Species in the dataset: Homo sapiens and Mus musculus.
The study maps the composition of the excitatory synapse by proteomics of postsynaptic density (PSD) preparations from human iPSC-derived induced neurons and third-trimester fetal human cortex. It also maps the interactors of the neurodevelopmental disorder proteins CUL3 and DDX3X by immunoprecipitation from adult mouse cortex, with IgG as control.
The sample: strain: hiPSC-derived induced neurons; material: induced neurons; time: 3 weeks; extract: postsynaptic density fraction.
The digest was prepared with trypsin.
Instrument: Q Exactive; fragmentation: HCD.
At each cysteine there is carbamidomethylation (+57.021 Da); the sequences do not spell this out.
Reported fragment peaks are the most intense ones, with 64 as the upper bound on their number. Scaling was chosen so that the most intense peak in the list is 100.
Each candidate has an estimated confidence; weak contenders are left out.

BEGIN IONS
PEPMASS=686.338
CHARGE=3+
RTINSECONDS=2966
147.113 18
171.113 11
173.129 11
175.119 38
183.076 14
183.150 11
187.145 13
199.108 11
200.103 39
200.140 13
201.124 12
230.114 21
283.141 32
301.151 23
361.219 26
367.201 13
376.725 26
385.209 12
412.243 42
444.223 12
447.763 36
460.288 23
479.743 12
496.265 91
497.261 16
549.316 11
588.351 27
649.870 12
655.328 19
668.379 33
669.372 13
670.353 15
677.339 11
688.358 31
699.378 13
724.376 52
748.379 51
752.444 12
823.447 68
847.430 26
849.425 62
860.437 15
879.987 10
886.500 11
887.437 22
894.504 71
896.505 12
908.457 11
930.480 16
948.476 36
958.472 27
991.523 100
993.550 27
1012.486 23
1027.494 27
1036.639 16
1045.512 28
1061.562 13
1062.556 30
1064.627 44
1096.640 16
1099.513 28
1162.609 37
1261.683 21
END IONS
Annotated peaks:
- y1, 175.119
- y3, 361.219
- y4, 460.288
- y5, 588.351
- y6, 748.379
- y7, 849.425
- y8, 1012.486
- y9, 1099.513
- b6, 724.376
- b7, 887.437
- b7++, 444.223
- b8, 958.472
- b8++, 479.743
- b9, 1045.512
- b9-H2O, 1027.494
- a2, 200.140
- a8, 930.480
Top hit: NLRPQDYASYTCQVSVR
Assignment confidence: firm, 99%
Chemical formula: C87H137N27O29S; Monoisotopic mass: 2055.9796 Da; Share of listed intensity explained: 29%; Bonds covered: 10 of 16; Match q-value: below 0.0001